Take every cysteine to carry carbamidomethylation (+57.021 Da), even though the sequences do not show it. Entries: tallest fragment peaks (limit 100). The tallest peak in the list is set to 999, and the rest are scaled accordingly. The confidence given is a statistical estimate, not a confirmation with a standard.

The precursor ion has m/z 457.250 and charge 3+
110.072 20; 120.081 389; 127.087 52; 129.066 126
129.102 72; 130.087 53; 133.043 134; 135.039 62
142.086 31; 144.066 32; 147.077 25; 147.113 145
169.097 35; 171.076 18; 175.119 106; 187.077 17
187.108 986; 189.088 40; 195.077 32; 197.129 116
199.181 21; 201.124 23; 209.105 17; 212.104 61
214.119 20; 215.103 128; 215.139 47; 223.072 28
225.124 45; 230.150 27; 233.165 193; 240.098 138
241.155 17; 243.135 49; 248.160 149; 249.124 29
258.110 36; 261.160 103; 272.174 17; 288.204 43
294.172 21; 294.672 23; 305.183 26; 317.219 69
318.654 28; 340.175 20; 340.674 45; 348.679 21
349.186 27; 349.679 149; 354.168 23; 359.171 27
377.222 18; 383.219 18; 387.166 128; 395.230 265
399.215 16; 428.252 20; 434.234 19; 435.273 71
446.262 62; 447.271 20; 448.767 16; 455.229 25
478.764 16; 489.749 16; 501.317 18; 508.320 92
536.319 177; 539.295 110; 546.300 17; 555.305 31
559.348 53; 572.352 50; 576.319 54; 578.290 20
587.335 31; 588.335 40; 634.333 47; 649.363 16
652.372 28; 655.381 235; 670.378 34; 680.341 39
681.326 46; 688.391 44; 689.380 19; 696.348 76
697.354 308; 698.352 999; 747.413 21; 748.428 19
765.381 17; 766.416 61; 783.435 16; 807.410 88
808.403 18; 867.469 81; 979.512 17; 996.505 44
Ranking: {"LFLETNLPHSAK": 0.90}
Modified residues: none
Chemical formula: C63H100N16O18
Monoisotopic mass: 1368.7402 Da
Bond coverage: 8 of 11
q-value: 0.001
Observed mass: 1368.728 Da
Identified fragments:
- 110.072: Imm-H
- 120.081: Imm-F
- 129.102: y1-H2O
- 130.087: y1-NH3
- 147.113: y1
- 201.124: y2-NH3
- 233.165: a2
- 261.160: b2
- 305.183: y3
- 434.234: y8++
- 489.749: y9-H2O++
- 539.295: y5
- 546.300: y10-H2O++
- 555.305: y10++
- 652.372: y6
- 766.416: y7
- 867.469: y8
- 996.505: y9

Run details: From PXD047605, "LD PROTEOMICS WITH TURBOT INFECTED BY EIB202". The sample analysed here came from Scophthalmus maximus. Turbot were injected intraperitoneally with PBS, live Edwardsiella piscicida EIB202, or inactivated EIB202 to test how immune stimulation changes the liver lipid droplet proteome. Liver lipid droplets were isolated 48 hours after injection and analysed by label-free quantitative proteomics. Conditions of this sample: material: liver lipid droplets; time: 48 hours post-injection; treatment: PBS injection (control). The digesting enzyme was trypsin. How were the spectra acquired? On Q Exactive HF, using HCD.